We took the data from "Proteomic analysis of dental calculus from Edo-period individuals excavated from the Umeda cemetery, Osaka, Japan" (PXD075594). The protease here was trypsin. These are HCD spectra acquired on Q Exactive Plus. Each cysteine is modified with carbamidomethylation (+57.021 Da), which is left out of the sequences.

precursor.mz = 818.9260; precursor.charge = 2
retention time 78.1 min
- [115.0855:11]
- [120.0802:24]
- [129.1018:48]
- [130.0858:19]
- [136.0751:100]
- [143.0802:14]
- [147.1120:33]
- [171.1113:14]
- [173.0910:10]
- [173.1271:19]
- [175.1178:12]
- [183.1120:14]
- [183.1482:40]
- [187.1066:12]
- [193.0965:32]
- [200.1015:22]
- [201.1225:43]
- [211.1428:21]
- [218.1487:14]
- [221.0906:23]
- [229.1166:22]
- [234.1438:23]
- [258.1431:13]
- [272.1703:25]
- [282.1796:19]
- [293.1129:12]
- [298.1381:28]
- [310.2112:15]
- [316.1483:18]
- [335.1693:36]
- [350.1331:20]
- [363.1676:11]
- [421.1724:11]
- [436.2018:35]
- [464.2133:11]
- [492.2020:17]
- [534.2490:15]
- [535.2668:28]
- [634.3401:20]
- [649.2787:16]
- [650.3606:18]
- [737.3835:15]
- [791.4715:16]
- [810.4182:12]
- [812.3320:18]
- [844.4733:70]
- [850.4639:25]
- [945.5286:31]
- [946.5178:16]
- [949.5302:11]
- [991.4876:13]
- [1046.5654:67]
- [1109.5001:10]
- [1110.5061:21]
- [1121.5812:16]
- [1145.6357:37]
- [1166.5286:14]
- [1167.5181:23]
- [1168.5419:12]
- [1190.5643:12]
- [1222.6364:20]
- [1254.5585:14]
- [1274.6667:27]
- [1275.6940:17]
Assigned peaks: 147.1120 [y1 +K] | 234.1438 [y2 +S] | 436.2018 [y4 +SN(+0.98)] | 535.2668 [y5 +V] | 634.3401 [y6 +V] | 844.4733 [y8 +PI] | 945.5286 [y9 +T] | 1046.5654 [y10 +T] | 1145.6357 [y11 +V] | 1274.6667 [y12 +E] | 143.0802 [b2 +AA] | 200.1015 [b3 +G] | 363.1676 [b4 +Y] | 492.2020 [b5 +E] | 129.1018 [y1-H2O] | 130.0858 [y1-NH3] | 115.0855 [a2] | 335.1693 [a4] | 464.2133 [a5] | 810.4182 [p-NH3++] | 310.2112 [int. PIV] | 350.1331 [int. GYE] | 421.1724 [int. AGYE] | 136.0751 [imm. Y]
Peptide call: AAGYEVTTPIVVSN(+0.98)SK
Confidence: very strong, 98%
Intensity explained: 49%
Measured neutral mass: 1635.837 Da
Order not fixed by the main ion series: P9-I10, S13-N14